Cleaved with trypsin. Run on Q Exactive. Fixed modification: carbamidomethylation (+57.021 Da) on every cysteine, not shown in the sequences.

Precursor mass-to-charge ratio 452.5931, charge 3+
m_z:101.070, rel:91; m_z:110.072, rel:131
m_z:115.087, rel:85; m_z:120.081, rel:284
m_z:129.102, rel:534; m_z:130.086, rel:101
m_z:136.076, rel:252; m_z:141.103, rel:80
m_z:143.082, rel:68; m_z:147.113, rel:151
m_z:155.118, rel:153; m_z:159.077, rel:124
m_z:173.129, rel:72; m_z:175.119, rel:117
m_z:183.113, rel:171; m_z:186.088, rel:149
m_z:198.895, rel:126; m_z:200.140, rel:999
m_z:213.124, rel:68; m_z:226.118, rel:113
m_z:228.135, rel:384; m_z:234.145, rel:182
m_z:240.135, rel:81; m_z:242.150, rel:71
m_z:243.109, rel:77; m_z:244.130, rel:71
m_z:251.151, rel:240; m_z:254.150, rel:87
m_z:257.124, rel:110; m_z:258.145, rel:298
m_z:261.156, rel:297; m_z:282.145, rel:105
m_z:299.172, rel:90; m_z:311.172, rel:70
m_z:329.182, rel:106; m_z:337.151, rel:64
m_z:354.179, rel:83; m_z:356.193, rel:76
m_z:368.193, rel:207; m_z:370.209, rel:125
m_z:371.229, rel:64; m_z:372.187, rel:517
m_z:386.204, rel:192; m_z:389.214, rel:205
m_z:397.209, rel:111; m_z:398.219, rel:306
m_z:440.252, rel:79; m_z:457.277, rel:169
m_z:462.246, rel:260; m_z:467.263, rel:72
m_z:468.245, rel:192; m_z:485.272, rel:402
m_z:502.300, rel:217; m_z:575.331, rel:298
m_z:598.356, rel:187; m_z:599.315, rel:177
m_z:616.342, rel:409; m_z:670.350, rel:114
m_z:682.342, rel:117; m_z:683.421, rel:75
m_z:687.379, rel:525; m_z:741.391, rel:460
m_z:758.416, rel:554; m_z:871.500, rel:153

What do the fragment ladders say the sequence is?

Given a precursor m/z of 452.5931 and a charge of 3+, the neutral mass equals 1354.757 Da.

y fragments, read from the C-terminus, starting with one water and one proton (19.018):
y1 147.113: +128.095 = K
y2 261.156: +114.043 = N
y3 389.214: +128.058 = Q
y4 502.300: +113.086 = L/I
y5 616.342: +114.042 = N
y6 687.379: +71.037 = A
y7 758.416: +71.037 = A
y8 871.500: +113.084 = L/I
From the end of the y ladder to the whole peptide (MH+): 484.26 = a gap of unknown composition

b ladder as read from the N-terminus, with a proton (1.007) as the base:
b2 228.135: +227.128 = a gap that could be A + R, or L/I + N, or Q + V
b3 329.182: +101.047 = T
b4 386.204: +57.022 = G
b5 485.272: +99.068 = V
b6 598.356: +113.084 = L/I

These steps get as far as <227.128>TGVLAANLQNK, leaving the gaps open. L is written for L/I.

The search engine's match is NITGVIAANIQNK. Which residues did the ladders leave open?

NI weighs 227.127, for the gap of 227.128.
Its calculated mass is 1354.757 Da, and the precursor gives 1354.757.

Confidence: 99%
Fragment annotation: imm Q = 101.070, int. AA-CO = 115.087, y1-H2O+ = 129.102, y1-NH3+ = 130.086, int. AA = 143.082, y1+ = 147.113, int. TG = 159.077, int. AN = 186.088, a2+ = 200.140, b2+ = 228.135, int. TGV-H2O = 240.135, int. IQ = 242.150, int. QN = 243.109, y2-NH3+ = 244.130, int. AAN = 257.124, int. TGV = 258.145, y2+ = 261.156, int. ANI = 299.172, b3-H2O+ = 311.172, b3+ = 329.182, int. NIQ = 356.193, b4-H2O+ = 368.193, int. IAAN = 370.209, int. ITGV = 371.229, y3-NH3+ = 372.187, b4+ = 386.204, y3+ = 389.214, a5+ = 457.277, b5-H2O+ = 467.263, b5-NH3+ = 468.245, b5+ = 485.272, y4+ = 502.300, b6+ = 598.356, y5-NH3+ = 599.315, y5+ = 616.342, y6-NH3+ = 670.350, y6+ = 687.379, y7-NH3+ = 741.391, y7+ = 758.416, y8+ = 871.500